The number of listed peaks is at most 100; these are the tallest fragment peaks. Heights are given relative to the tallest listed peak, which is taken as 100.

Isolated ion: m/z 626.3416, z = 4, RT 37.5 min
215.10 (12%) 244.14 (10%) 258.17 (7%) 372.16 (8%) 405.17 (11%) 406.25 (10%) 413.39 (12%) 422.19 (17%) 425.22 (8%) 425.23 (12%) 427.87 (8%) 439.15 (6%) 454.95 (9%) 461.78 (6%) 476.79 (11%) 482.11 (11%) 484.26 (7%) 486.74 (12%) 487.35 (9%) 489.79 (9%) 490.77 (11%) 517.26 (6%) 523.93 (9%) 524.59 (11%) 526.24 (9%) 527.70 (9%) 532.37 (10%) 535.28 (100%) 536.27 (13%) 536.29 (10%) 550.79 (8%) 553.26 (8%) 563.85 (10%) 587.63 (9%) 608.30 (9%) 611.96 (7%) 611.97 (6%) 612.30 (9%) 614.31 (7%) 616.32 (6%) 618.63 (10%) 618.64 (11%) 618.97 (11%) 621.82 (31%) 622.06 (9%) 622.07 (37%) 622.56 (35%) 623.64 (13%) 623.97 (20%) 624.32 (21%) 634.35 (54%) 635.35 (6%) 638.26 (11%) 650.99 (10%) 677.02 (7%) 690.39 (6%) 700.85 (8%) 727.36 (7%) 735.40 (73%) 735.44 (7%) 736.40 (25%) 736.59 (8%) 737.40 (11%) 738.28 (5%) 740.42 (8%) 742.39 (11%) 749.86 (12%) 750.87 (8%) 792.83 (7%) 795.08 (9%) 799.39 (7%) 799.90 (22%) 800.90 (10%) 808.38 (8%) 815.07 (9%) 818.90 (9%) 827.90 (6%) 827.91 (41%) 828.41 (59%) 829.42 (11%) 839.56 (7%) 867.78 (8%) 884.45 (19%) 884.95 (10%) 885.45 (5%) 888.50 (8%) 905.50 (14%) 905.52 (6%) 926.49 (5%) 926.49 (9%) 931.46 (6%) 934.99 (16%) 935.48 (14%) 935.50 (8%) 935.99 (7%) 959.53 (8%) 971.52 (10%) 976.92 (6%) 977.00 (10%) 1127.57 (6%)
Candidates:
1) TYSSYKRLQSVAGGVGLTVLSTSK | 99%
Modified residues: none
Molecular formula: C110H184N30O36
Theoretical neutral mass: 2501.3490 Da
Error: -4.7 ppm
Bonds covered: 9 of 23
Neutral mass: 2501.337 Da
Residues whose order the peaks leave open: T1-S4, Y5-Q9, S10-G14, S21-K24
Peak identities:
mz,ion
535.28,y(5)
735.40,y(7)
828.41,b(16)^2
634.35,y(6)
622.07,precursor-H2O^4
884.45,b(17)^2
422.19,y(4)
934.99,b(18)^2
905.50,y(9)
536.27,y(5) 13C
749.86,b(14)^2
405.17,y(4)-NH3
971.52,a(8)
818.90,b(16)-H2O^2
888.50,y(9)-NH3
799.39,b(15)^2
517.26,y(5)-H2O
616.32,y(6)-H2O
1127.57,b(9)
635.35,y(6) 13C
439.15,b(4)

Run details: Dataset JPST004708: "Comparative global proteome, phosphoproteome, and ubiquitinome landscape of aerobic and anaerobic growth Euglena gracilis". Sample from Euglena gracilis. The sample: strain: NIES-48; material: cells; treatment: aerobic; medium: nitrogen-free modified Cramer-Myers medium pH 3.5; extract: K-epsilon-GG ubiquitin remnant peptide enrichment; method: timsTOF HT, 60 min gradient, DDA. Proteolysis was carried out with trypsin. Fragments were measured at unit resolution, so match them within 0.5 m/z.